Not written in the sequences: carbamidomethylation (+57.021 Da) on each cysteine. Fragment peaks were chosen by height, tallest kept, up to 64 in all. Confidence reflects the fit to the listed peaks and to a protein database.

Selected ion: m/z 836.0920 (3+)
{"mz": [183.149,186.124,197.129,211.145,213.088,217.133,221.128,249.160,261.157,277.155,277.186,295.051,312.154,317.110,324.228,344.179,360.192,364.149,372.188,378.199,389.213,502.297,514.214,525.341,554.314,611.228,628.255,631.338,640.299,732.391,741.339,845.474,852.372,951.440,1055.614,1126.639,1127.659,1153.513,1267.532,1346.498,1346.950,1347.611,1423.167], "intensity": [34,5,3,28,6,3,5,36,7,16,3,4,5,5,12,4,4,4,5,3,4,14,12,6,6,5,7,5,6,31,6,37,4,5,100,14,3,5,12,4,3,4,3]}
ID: YITFDPDVSDNLAPILTEIQNK
Reliability: 99%
PTMs: none
Chemical formula: C113H176N26O38
Matched intensity: 88%
Backbone bonds with an ion: 15 of 21
Residues the ladder does not order: Y1-I2, F4-D5, P6-D7, S9-D10, P14-I15, N21-K22
Peaks accounted for: int PI-CO at 183.149, int PI at 211.145, int DP at 213.088, a2 at 249.160, y2 at 261.157, b2 at 277.155, int PDV at 312.154, int SDN at 317.110, int PIL at 324.228, int LTE at 344.179, b3-H2O at 360.192, int TFD at 364.149, y3-NH3 at 372.188, b3 at 378.199, y3 at 389.213, y4 at 502.297, int PDVSD at 514.214, int PILTE at 554.314, int PDVSDN at 628.255, y5 at 631.338, b5 at 640.299, y6 at 732.391, y7 at 845.474, b7 at 852.372, b8 at 951.440, y9 at 1055.614, y10 at 1126.639, b10 at 1153.513, b11 at 1267.532

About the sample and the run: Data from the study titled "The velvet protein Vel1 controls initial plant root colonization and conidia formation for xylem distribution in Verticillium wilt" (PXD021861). This sample is of Verticillium dahliae JR2 origin. Experimental condition: strain: JR2; material: mycelium; medium: potato dextrose medium; time: 72 h growth; extract: GFP-Trap affinity pull-down. The peptides result from digestion with trypsin. MS/MS acquired on Q Exactive HF. Fragment peaks have been charge-reduced to 1+ wherever their charge could be determined.